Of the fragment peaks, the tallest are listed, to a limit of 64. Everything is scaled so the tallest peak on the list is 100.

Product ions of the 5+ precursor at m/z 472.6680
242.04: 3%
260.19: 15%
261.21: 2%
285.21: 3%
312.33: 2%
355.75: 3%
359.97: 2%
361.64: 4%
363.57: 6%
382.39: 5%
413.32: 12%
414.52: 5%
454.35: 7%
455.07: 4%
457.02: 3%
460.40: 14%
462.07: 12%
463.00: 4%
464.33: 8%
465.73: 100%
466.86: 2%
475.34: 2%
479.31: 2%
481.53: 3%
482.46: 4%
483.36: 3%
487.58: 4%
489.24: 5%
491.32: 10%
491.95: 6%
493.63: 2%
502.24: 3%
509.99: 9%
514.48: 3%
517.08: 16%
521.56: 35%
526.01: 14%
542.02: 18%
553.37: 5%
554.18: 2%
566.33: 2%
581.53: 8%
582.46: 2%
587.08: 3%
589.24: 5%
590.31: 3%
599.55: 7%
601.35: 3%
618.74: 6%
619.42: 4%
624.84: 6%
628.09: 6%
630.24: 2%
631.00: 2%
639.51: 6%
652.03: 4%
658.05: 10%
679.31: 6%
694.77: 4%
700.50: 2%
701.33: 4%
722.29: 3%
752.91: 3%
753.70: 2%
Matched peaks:
  260.19 y2
  285.21 b2
  413.32 b3
  460.40 b13³⁺
  491.32 y9²⁺
  509.99 b9²⁺
  542.02 y10²⁺
  601.35 y5
  658.05 b19³⁺
Proposed sequence: HFKPIKPLGSGDTGSVHLVELK (99%)
Mods: none
Formula: C108H175N29O30
Calculated mass: 2358.3060 Da
Mass error: -1.0 ppm
Matched intensity: 20%
Cleavages seen: 8 of 21
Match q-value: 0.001
Precursor neutral mass: 2358.304 Da

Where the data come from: Species sampled: Arabidopsis thaliana. Digestion: trypsin. The mass spectrometer used was LTQ Orbitrap, with CID as the fragmentation method. MS2 resolution: low (0.5 m/z tolerance).